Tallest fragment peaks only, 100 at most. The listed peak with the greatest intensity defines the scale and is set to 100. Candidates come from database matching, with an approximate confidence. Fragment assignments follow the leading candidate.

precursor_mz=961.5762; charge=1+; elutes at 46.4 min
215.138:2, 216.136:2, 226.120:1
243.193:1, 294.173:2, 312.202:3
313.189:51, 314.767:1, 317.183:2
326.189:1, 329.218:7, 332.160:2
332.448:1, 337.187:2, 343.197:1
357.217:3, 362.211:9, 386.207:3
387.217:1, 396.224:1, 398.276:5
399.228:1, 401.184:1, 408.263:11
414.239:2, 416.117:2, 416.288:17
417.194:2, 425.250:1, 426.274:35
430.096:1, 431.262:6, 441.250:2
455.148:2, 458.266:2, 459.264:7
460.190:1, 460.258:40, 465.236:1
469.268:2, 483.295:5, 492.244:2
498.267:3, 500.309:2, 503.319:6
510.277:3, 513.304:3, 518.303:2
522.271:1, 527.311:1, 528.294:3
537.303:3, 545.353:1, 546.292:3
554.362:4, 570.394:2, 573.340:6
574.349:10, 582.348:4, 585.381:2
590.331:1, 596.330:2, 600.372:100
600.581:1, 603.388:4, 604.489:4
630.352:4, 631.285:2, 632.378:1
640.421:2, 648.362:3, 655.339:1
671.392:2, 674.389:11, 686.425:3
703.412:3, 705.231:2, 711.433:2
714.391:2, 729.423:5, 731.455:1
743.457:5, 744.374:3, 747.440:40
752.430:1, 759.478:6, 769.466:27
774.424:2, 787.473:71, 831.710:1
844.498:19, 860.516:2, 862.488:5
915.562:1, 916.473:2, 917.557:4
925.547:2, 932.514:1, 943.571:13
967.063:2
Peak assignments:
- y4, 416.29
- y5, 503.32
- y6, 600.37
- y7, 747.44
- y8, 860.52
- b2, 215.14
- b3, 362.21
- b4, 459.26
- b5, 546.29
- b6, 674.39
- b7, 787.47
- b8, 844.50
- y4-H2O, 398.28
- y7-H2O, 729.42
- b4-H2O, 441.25
- b7-H2O, 769.47
- a4, 431.26
- a5, 518.30
- a7, 759.48
- parent-H2O, 943.57
- internal SK, 216.14
- internal PSK, 313.19
- internal SKI, 329.22
- internal FPS, 332.16
- internal PSKI, 426.27
- internal FPSK, 460.26
- internal PSKIG, 483.30
Suggested sequence: TLFPSKIGV (firm, 99%)
Theoretical neutral mass: 960.5644 Da; Precursor mass error: +4.7 ppm; Share of listed intensity explained: 74%; Backbone bonds with an ion: 8 of 8; Order taken from the database: none

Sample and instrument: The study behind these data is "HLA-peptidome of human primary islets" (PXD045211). The sample analysed here came from Homo sapiens. The sample: material: pancreatic islets; clinical group: non-diabetic donor; treatment: none (untreated); extract: HLA class I-bound peptides (W6/32 immunoprecipitation). Digestion: none; peptides measured without protease treatment. The measurements were made on timsTOF SCP.